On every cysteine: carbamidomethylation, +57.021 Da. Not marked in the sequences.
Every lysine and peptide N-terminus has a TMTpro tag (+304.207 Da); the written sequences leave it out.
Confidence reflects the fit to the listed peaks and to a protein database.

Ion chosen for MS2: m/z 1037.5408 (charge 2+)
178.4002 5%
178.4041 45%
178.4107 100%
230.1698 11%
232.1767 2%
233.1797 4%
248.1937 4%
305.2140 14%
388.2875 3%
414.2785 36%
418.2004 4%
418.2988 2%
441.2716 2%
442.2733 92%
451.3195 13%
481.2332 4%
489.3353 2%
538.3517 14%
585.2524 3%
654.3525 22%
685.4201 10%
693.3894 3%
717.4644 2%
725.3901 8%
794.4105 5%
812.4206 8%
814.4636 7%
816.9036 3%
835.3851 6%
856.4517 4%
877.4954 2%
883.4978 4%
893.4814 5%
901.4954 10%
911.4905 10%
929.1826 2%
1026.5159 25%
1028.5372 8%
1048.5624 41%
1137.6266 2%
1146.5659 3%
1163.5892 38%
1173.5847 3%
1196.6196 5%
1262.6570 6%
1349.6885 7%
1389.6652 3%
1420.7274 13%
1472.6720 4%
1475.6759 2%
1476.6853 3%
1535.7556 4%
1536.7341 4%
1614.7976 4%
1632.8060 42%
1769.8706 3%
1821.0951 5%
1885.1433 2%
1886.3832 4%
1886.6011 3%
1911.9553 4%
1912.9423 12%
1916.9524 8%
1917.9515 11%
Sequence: HPDASVN(+0.98)FSEFSK
Reliability: secure, 99%
Alternatives: -
Modifications: deamidation on N7
Molecular formula: C81[13C]14H142N18[15N]4O29
Monoisotopic mass: 2073.0664 Da
Precursor mass error: +0.3 ppm
Intensity explained: 63%
Cleavages seen: 12 of 12
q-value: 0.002
Protein match: High mobility group protein B1 (HMGB1, P09429)
Protein positions: 31-43
Measured neutral mass: 2073.067 Da
Order not shown by the fragments: none
Marked peaks: 442.2733 b(1) | 1632.8060 y(12) | 1048.5624 y(6) | 1163.5892 y(7) | 414.2785 a(1) | 1026.5159 b(7) | 654.3525 b(3) | 538.3517 y(2) | 305.2140 intact tag | 451.3195 y(1) | 1420.7274 y(10) | 901.4954 y(5) | 685.4201 y(3) | 911.4905 b(6) | 725.3901 b(4) | 812.4206 b(5) | 1028.5372 parent-H2O(2+) | 814.4636 y(4) | 1349.6885 y(9) | 1262.6570 y(8) | 893.4814 b(6)-H2O | 794.4105 b(5)-H2O | 883.4978 a(6) | 1535.7556 y(11) | 1614.7976 y(12)-H2O | 1536.7341 b(11) | 1173.5847 b(8) | 1146.5659 y(7)-NH3 | 816.9036 y(12)(2+) | 1389.6652 b(10) | 585.2524 internal PDASVN(+0.98)

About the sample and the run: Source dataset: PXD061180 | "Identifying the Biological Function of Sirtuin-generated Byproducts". Sample from Homo sapiens. Conditions of this sample: strain: HCT116; material: cell lysate; extract: soluble fraction after 48-58 °C heat gradient; multiplexed treatments: water control, O-acetyl-ADP-ribose, ADP-ribose, nicotinamide, NAD, AMP (1 mM each). Enzyme used for proteolysis: trypsin. Data were collected with HCD fragmentation on Orbitrap Fusion Lumos.